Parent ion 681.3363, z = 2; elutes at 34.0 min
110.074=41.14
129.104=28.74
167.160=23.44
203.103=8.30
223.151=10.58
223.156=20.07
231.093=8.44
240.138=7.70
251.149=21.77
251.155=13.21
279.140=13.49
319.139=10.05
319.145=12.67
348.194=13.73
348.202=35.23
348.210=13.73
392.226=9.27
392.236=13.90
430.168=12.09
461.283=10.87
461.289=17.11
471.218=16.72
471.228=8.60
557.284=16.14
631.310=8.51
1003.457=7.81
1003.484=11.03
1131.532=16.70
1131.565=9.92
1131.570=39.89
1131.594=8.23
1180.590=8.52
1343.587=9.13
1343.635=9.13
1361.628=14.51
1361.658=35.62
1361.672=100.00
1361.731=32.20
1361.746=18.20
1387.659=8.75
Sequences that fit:
#1 TEKGISDLAQHY (0.90)
Mods: none; Formula: C59H92N16O21; Calculated mass: 1360.6623 Da; Explained intensity: 28%; Bond coverage: 5 of 11; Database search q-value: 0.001; From protein: T-complex protein 1 subunit gamma (CCT3, P49368); Taxon: Homo sapiens; Measured neutral mass: 1360.658 Da
Assigned peaks: 110.074 (immonium H); 203.103 (a2); 231.093 (b2); 319.139 (y2); 430.168 (y3-NH3); 557.284 (y10-H2O++); 631.310 (y5); 1003.484 (y9); 1131.570 (y10); 1180.590 (b11); 1361.658 (precursor)

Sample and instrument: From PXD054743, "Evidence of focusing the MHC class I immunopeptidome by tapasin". In terms of species, the sample is from Homo sapiens. Sample details: strain: LCL 721.220; material: B-lymphoblast cell line; genotype: HLA-B*44:02 with tapasin; extract: MHC class I immunoaffinity purified peptides, acid eluted; fraction: 3. Take into account that no protease digestion was applied to these peptides. Instrument: TripleTOF 5600.